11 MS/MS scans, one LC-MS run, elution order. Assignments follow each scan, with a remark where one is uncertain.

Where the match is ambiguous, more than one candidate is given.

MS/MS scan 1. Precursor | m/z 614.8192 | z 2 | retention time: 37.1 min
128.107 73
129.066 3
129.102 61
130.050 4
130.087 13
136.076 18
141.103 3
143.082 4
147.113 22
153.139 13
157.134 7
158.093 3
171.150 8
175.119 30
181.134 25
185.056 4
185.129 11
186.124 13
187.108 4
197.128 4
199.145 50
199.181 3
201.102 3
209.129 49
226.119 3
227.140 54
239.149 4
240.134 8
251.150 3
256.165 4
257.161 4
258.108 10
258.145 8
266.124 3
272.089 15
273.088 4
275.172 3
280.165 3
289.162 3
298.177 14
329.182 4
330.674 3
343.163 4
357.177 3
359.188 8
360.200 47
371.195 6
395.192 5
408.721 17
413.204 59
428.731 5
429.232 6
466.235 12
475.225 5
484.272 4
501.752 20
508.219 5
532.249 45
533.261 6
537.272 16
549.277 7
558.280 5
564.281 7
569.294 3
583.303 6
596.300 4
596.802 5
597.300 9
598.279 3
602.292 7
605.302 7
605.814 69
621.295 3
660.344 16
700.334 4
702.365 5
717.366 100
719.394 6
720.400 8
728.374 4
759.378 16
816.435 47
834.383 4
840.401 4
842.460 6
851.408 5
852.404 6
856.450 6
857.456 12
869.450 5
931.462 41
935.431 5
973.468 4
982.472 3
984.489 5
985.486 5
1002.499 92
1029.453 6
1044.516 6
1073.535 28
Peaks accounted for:
175.119: y1+ +R
360.200: y3+ +GQ
475.225: y4+ +D
532.249: y5+ +G
660.344: y6+ +K
330.674: y6++
717.366: y7+ +G
359.188: y7++
816.435: y8+ +V
408.721: y8++
931.462: y9+ +D
466.235: y9++
1002.499: y10+ +A
501.752: y10++
1073.535: y11+ +A
537.272: y11++
227.140: b2+ +[Acetyl]-LA
298.177: b3+ +A
413.204: b4+ +D
569.294: b6+ +VG
158.093: y1-NH3+
700.334: y7-NH3+
984.489: y10-H2O+
209.129: b2-H2O+
280.165: b3-H2O+
395.192: b4-H2O+
128.107: a1+
199.145: a2+
605.814: p-H2O++
143.082: int AA
186.124: int GK
258.108: int AAD
343.163: int ADVG
357.177: int AADV
985.486: y10-H2O+ 13C
Likeliest peptide: [Acetyl]-LAADVGKGDGQR - low, 60%; something else - low, 40%

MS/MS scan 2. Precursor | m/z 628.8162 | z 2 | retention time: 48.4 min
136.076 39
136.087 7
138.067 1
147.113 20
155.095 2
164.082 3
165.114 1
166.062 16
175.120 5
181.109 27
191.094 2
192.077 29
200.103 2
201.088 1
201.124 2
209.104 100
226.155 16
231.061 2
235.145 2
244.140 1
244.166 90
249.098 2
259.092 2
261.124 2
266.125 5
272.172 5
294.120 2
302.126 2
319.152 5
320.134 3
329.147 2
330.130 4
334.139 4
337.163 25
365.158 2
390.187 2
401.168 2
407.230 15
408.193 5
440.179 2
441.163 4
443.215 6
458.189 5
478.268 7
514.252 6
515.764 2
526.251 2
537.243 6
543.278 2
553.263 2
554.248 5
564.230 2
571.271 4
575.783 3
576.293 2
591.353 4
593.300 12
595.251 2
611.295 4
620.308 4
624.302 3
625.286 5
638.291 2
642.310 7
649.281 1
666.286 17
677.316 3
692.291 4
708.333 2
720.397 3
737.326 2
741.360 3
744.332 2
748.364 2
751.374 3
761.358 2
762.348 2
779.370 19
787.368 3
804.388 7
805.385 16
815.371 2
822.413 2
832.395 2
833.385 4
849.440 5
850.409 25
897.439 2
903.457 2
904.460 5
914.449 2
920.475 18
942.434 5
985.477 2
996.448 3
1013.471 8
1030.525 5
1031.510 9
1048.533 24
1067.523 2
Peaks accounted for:
147.113: y1+ +K
244.166: y2+ +P
407.230: y3+ +Y
478.268: y4+ +A
591.353: y5+ +I
720.397: y6+ +E
849.440: y7+ +E
920.475: y8+ +A
1048.533: y9+ +Q
593.300: y10++ +H
209.104: b2+ +AH
337.163: b3+ +Q
537.243: b5+ +AE
666.286: b6+ +E
779.370: b7+ +I
390.187: b7++
850.409: b8+ +A
1013.471: b9+ +Y
226.155: y2-H2O+
903.457: y8-NH3+
1030.525: y9-H2O+
1031.510: y9-NH3+
515.764: y9-H2O++
191.094: b2-H2O+
319.152: b3-H2O+
320.134: b3-NH3+
761.358: b7-H2O+
762.348: b7-NH3+
832.395: b8-H2O+
833.385: b8-NH3+
996.448: b9-NH3+
181.109: a2+
638.291: a6+
751.374: a7+
822.413: a8+
985.477: a9+
620.308: p-NH3++
200.103: int QA
201.088: int AE
259.092: int EE
261.124: int YP
266.125: int HQ
329.147: int QAE
330.130: int AEE
443.215: int AEEI
458.189: int QAEE
136.076: Imm-Y
Likeliest peptide: AHQAEEIAYPK - high, 99%
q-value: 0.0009

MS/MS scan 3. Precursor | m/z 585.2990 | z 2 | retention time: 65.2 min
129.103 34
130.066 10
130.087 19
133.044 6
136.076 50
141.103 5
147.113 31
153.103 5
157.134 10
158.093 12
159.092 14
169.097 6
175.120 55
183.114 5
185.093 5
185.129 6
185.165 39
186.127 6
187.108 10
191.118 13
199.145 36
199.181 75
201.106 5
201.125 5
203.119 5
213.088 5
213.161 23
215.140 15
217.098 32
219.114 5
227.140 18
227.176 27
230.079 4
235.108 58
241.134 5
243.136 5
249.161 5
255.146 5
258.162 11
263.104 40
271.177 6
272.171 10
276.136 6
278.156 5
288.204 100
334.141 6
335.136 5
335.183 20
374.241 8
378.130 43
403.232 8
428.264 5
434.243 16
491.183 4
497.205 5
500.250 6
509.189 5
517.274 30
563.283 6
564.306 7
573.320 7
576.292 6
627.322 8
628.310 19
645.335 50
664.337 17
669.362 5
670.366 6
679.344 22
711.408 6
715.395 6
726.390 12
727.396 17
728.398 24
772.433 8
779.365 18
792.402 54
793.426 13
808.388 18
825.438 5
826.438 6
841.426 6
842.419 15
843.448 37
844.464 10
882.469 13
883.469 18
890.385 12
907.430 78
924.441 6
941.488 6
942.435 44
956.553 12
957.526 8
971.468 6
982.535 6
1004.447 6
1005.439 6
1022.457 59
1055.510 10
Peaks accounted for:
147.113: y1+ +K
278.156: y2+ +M
434.243: y4+ +VG
563.283: y5+ +E
664.337: y6+ +T
779.365: y7+ +D
942.435: y8+ +Y
1055.510: y9+ +L
227.176: b2+ +IL
129.103: y1-H2O+
130.087: y1-NH3+
199.181: a2+
576.292: p-NH3++
136.076: Imm-Y
Likeliest peptide: ILYDTEVGMK at M+1 - high, 98%
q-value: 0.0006

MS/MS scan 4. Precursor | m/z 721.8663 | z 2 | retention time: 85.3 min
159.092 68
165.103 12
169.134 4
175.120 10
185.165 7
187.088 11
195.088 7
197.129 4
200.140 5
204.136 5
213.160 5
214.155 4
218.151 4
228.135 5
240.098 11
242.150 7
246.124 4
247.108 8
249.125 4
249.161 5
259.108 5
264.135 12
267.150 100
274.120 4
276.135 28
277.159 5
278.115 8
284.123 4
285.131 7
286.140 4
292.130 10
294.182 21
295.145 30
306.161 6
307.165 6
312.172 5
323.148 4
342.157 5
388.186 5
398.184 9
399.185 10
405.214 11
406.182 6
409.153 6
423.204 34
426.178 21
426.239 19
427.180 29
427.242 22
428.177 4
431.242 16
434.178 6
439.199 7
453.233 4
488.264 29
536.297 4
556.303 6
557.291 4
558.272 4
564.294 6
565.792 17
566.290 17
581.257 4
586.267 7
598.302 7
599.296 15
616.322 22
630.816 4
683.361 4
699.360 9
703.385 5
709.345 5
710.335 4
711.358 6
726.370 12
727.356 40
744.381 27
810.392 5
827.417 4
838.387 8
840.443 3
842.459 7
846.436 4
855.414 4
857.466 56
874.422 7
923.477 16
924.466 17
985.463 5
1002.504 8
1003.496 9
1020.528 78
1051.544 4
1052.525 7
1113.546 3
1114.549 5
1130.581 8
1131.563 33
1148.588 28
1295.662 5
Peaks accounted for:
294.182: y2+ +FK
431.242: y3+ +H
488.264: y4+ +G
616.322: y5+ +Q
744.381: y6+ +Q
857.466: y7+ +L
1020.528: y8+ +Y
1148.588: y9+ +Q
1295.662: y10+ +F
295.145: b2+ +FF
423.204: b3+ +Q
586.267: b4+ +Y
827.417: b6+ +LQ
277.159: y2-NH3+
599.296: y5-NH3+
727.356: y6-NH3+
840.443: y7-NH3+
1003.496: y8-NH3+
1131.563: y9-NH3+
566.290: y9-NH3++
406.182: b3-NH3+
810.392: b6-NH3+
267.150: a2+
558.272: a4+
195.088: int GH
214.155: int LQ-CO
242.150: int LQ
264.135: int QY-CO
276.135: int FQ
292.130: int QY
323.148: int QGH
342.157: int GHF
405.214: int QYL
439.199: int FQY
Likeliest peptide: FFQYLQQGHFK - high, 99%
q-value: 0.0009

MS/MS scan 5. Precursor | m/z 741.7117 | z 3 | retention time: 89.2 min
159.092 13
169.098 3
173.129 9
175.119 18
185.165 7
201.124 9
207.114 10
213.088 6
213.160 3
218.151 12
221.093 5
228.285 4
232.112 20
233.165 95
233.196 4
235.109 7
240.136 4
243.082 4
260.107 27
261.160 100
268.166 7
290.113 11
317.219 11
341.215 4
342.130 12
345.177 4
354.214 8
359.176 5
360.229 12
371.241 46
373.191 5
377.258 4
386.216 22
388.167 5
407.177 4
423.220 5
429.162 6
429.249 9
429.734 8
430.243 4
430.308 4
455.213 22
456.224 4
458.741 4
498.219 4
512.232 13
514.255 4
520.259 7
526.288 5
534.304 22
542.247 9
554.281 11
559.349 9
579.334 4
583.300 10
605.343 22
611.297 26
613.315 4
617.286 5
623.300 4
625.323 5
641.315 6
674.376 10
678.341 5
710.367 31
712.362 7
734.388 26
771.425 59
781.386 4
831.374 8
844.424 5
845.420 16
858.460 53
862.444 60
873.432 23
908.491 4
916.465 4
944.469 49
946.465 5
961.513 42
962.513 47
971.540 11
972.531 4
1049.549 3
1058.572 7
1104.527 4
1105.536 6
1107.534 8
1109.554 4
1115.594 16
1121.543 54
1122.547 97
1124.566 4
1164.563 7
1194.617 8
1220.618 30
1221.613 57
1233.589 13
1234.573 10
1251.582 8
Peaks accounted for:
218.151: y2+ +AK
317.219: y3+ +V
430.308: y4+ +L
559.349: y5+ +E
674.376: y6+ +D
771.425: y7+ +P
386.216: y7++
858.460: y8+ +S
429.734: y8++
971.540: y9+ +L
1058.572: y10+ +S
1115.594: y11+ +G
512.232: b4+
611.297: b5+ +V
710.367: b6+ +V
873.432: b7+ +Y
944.469: b8+ +A
1107.534: b9+ +Y
1164.563: b10+ +G
1251.582: b11+ +S
201.124: y2-NH3+
1233.589: b11-H2O+
617.286: b11-H2O++
583.300: a5+
342.130: int PDE
345.177: int GSLS
429.162: int SPDE
455.213: int PDEL
554.281: int PDELV
625.323: int PDELVA
Likeliest peptide: LC[Carbamidomethyl]THVVYAYGSLSPDELVAK at M+1 - high, 99%
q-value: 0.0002
Organism: Bombyx mori

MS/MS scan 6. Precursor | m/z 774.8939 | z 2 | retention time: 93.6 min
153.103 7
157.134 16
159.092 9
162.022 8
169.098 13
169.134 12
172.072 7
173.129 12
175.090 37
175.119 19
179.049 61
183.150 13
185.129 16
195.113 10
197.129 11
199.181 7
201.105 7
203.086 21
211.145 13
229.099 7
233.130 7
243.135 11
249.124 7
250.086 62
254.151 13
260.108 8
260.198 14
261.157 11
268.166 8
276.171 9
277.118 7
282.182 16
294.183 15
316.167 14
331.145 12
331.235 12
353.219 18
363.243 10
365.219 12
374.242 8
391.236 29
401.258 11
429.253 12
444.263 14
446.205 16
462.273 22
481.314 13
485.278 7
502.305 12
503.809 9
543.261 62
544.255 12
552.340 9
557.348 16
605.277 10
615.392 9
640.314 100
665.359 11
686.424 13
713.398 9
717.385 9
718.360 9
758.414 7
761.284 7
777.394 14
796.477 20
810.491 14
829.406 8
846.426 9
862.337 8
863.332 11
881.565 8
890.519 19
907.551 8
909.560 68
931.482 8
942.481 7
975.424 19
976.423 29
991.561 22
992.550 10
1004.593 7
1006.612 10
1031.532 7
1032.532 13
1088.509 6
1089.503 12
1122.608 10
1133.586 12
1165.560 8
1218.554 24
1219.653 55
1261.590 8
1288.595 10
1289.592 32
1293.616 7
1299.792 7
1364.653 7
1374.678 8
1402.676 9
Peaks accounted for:
260.198: y2+ +IK
331.235: y3+ +A
761.284: b6+
862.337: b7+ +T
975.424: b8+ +L
1088.509: b9+ +L
1288.595: b11+ +EA
863.332: b7+ 13C
976.423: b8+ 13C
1089.503: b9+ 13C
1289.592: b11+ 13C
Likeliest peptide: DRQDMDTLLEAIK at M+1 - low, 55%; something else - low, 45%

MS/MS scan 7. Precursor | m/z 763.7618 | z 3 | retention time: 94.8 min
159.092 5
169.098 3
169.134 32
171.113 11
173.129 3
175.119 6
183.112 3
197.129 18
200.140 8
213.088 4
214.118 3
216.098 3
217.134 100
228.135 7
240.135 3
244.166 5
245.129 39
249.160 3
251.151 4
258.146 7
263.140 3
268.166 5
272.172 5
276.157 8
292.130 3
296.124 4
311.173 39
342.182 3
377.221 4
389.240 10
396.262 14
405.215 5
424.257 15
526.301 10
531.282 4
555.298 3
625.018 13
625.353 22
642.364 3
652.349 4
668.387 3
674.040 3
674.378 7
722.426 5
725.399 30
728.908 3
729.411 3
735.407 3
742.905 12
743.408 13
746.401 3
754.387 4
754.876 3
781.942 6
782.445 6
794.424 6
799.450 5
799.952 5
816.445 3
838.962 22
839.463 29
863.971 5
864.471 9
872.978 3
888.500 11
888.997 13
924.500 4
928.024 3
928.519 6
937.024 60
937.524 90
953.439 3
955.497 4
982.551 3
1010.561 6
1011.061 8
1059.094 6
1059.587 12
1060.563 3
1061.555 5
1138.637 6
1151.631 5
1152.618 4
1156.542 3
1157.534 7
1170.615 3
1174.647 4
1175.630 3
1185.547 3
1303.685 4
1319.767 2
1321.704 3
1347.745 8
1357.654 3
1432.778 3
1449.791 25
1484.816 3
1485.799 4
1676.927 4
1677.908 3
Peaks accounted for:
276.157: y2+ +EK
389.240: y3+ +I
526.301: y4+ +H
722.426: y6+ +PV
982.551: y8+ +PY
1138.637: y9+ +R
1449.791: y12+ +PVD
781.942: y13++ +I
1676.927: y14+ +N
838.962: y14++
888.500: y15++ +V
937.024: y16++ +P
1010.561: y17++ +F
674.040: y17+++
1059.094: y18++ +P
171.113: b2+ +AV
268.166: b3+ +P
725.399: b7+
258.146: y2-H2O+
1432.778: y12-NH3+
928.024: y16-H2O++
928.519: y16-NH3++
872.978: b16-NH3++
311.173: int PVN
342.182: int PFP
424.257: int PVNI
555.298: int PFPVN
674.378: y17+++ 13C
782.445: y13++ 13C
839.463: y14++ 13C
888.997: y15++ 13C
937.524: y16++ 13C
1011.061: y17++ 13C
1059.587: y18++ 13C
Likeliest peptide: AVPFPVNIPVDRPYPVHIEK at M+2 - high, 99%
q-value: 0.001

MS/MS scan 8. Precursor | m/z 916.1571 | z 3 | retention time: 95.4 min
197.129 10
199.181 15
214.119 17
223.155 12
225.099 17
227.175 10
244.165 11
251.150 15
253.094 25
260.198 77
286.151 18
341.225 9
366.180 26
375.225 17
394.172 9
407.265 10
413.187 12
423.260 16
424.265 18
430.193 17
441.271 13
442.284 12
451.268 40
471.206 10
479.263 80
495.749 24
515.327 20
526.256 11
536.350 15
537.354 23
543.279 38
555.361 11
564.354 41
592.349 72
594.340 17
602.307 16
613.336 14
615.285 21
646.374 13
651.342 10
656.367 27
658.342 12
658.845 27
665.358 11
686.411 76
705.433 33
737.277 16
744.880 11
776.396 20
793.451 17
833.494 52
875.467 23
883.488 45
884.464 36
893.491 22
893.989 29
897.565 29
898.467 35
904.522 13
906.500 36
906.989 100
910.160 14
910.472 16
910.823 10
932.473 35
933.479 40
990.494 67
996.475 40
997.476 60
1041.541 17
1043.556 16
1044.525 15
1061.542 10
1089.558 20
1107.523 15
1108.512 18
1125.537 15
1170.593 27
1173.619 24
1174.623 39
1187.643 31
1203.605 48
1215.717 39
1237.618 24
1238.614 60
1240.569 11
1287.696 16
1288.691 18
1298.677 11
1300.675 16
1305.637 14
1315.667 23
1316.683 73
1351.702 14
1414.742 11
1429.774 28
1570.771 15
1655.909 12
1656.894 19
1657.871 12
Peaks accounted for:
260.198: y2+ +LK
407.265: y3+ +F
665.358: y5+ +EE
793.451: y6+ +K
1187.643: y10+
1656.894: y14+
613.336: b5+
776.396: b6+ +Y
875.467: b7+ +V
990.494: b8+ +D
495.749: b8++
1089.558: b9+ +V
1203.605: b10+ +N
602.307: b10++
1316.683: b11+ +L
658.845: b11++
1429.774: b12+ +L
1298.677: b11-H2O+
1288.691: a11+
910.160: p-NH3+++
Likeliest peptide: IRDVEYVDVNLLEGSHLKEEFLK at M+1 - high, 99%
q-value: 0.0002
Organism: Bombyx mori

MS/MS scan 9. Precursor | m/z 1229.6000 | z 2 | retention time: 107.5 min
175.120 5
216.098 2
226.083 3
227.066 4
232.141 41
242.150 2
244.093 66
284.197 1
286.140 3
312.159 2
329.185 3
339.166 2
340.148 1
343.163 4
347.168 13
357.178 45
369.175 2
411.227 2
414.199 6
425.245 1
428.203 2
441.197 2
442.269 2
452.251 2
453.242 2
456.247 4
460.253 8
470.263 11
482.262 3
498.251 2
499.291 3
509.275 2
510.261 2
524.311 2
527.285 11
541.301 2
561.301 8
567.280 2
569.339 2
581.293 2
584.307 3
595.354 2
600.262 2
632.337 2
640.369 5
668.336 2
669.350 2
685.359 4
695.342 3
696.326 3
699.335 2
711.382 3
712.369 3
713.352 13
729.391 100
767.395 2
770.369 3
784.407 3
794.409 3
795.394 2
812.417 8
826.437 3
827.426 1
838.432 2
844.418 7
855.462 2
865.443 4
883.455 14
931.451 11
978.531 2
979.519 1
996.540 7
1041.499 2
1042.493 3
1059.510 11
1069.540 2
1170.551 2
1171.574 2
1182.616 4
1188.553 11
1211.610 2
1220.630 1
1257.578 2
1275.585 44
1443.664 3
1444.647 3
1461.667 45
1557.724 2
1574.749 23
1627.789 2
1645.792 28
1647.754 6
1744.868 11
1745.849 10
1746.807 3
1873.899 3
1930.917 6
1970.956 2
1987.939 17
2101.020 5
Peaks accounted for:
175.120: y1+ +R
232.141: y2+ +G
347.168: y3+ +D
460.253: y4+ +L
561.301: y5+ +T
632.337: y6+ +A
729.391: y7+ +P
844.418: y8+ +D
931.451: y9+ +S
1059.510: y10+ +Q
1188.553: y11+ +E
1275.585: y12+ +S
1461.667: y13+ +W
1574.749: y14+ +L
1645.792: y15+ +A
1744.868: y16+ +V
1873.899: y17+ +E
1930.917: y18+ +G
1987.939: y19+ +G
2101.020: y20+ +L
244.093: b2+ +DQ
357.178: b3+ +I
470.263: b4+ +L
527.285: b5+ +G
584.307: b6+ +G
713.352: b7+ +E
812.417: b8+ +V
883.455: b9+ +A
996.540: b10+ +L
1182.616: b11+ +W
711.382: y7-H2O+
712.369: y7-NH3+
1041.499: y10-H2O+
1170.551: y11-H2O+
1257.578: y12-H2O+
1443.664: y13-H2O+
1444.647: y13-NH3+
1557.724: y14-NH3+
1627.789: y15-H2O+
226.083: b2-H2O+
227.066: b2-NH3+
339.166: b3-H2O+
340.148: b3-NH3+
452.251: b4-H2O+
509.275: b5-H2O+
510.261: b5-NH3+
567.280: b6-NH3+
695.342: b7-H2O+
696.326: b7-NH3+
794.409: b8-H2O+
795.394: b8-NH3+
865.443: b9-H2O+
978.531: b10-H2O+
979.519: b10-NH3+
216.098: a2+
329.185: a3+
442.269: a4+
499.291: a5+
855.462: a9+
242.150: int QI
284.197: int ILG
286.140: int GEV
343.163: int GGEV
1042.493: y10-H2O+ 13C
Likeliest peptide: DQILGGEVALWSEQSDPATLDGR at M+1 - high, 99%
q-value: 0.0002

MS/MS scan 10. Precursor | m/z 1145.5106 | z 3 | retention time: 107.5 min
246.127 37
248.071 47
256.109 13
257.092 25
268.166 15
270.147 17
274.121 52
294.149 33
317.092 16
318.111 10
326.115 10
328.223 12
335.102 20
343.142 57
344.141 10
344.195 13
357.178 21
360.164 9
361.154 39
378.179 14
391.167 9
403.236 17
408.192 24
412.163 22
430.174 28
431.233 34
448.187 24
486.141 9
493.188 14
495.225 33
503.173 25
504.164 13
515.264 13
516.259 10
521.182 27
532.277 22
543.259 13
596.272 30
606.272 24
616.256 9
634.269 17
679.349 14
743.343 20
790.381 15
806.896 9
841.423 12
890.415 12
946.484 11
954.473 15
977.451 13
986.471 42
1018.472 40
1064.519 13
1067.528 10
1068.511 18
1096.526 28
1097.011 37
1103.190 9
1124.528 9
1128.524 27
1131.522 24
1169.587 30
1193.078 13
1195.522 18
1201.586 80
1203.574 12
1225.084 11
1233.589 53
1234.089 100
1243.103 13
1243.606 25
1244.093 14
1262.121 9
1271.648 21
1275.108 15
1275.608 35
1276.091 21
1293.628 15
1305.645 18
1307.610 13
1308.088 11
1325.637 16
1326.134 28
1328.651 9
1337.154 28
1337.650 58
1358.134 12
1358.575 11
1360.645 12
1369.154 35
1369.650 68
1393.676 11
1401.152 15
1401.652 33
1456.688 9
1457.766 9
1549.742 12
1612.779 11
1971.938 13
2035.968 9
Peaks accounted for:
294.149: y2+ +M[Oxidation]K
408.192: y3+ +N
495.225: y4+ +S
596.272: y5+ +T
743.343: y6+ +F
890.415: y7+ +F
977.451: y8+ +S
1401.152: y24++
274.121: b2+ +WS
361.154: b3+ +S
521.182: b4+ +C[Carbamidomethyl]
634.269: b5+ +I
1195.522: b10+
1128.524: b19++
344.195: y3-CH4SO+
391.167: y3-NH3+
532.277: y5-CH4SO+
679.349: y6-CH4SO+
256.109: b2-H2O+
343.142: b3-H2O+
503.173: b4-H2O+
616.256: b5-H2O+
246.127: a2+
493.188: a4+
606.272: a5+
268.166: int PLG
317.092: int SSC[Carbamidomethyl]-H2O
335.102: int SSC[Carbamidomethyl]
360.164: int IDM
431.233: int PLGY
448.187: int SSC[Carbamidomethyl]I
516.259: int PFDR
1401.652: y24++ 13C
Likeliest peptide: WSSC[Carbamidomethyl]ISTM[Dioxidation]PLGYPFDRPIDMASFFTSNM[Oxidation]K - very low, 30%; WSSC[Carbamidomethyl]ISTMPLGYPFDRPIDM[Dioxidation]ASFFTSNM[Oxidation]K - very low, 5%; something else - medium, 65%

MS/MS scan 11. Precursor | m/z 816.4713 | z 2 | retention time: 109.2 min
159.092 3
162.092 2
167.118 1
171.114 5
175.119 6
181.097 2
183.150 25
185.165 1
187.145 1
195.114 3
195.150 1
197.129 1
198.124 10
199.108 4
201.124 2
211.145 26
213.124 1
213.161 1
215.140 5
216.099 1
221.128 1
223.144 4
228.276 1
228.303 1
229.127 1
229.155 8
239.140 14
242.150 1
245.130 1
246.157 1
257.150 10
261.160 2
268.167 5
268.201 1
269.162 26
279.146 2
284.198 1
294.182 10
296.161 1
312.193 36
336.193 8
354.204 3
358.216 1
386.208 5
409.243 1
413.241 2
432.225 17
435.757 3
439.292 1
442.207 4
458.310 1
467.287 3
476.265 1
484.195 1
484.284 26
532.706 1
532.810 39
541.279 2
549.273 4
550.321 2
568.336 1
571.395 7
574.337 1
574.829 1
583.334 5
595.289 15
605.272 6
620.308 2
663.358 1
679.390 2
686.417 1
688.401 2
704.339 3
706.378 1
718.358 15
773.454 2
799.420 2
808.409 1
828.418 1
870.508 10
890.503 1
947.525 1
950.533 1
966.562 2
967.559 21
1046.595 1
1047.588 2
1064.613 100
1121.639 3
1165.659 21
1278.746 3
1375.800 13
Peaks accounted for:
175.119: y1+ +R
246.157: y2+ +A
458.310: y4+ +VI
571.395: y5+ +I
686.417: y6+ +D
773.454: y7+ +S
870.508: y8+ +P
435.757: y8++
967.559: y9+ +P
484.284: y9++
1064.613: y10+ +P
532.810: y10++
1165.659: y11+ +T
583.334: y11++
1278.746: y12+ +I
1375.800: y13+ +P
688.401: y13++
257.150: b2+ +[Acetyl]-LT
354.204: b3+ +P
467.287: b4+ +I
568.336: b5+ +T
950.533: y9-NH3+
1046.595: y10-H2O+
1047.588: y10-NH3+
239.140: b2-H2O+
336.193: b3-H2O+
550.321: b5-H2O+
229.155: a2+
439.292: a4+
167.118: int PP-CO
171.114: int TP-CO
181.097: int TP-H2O
183.150: int PI-CO
185.165: int IV-CO
187.145: int IT-CO
195.114: int PP
197.129: int IT-H2O
199.108: int TP
211.145: int PI
213.161: int IV
215.140: int IT
284.198: int VIA
294.182: int TPI-H2O
296.161: int TPP
312.193: int TPI
409.243: int PITP
413.241: int TPIT
Likeliest peptide: [Acetyl]-LTPITPPPSDIVIAR - medium, 80%; something else - very low, 20%

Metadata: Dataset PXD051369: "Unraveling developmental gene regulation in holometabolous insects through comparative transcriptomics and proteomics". This sample is of Bombyx mori origin. Sample details: material: whole animal; time: pupa, day 3 post-pupation; stage: pupa. Protein digestion was performed with trypsin. How were the spectra acquired? On Orbitrap Exploris 480, using HCD.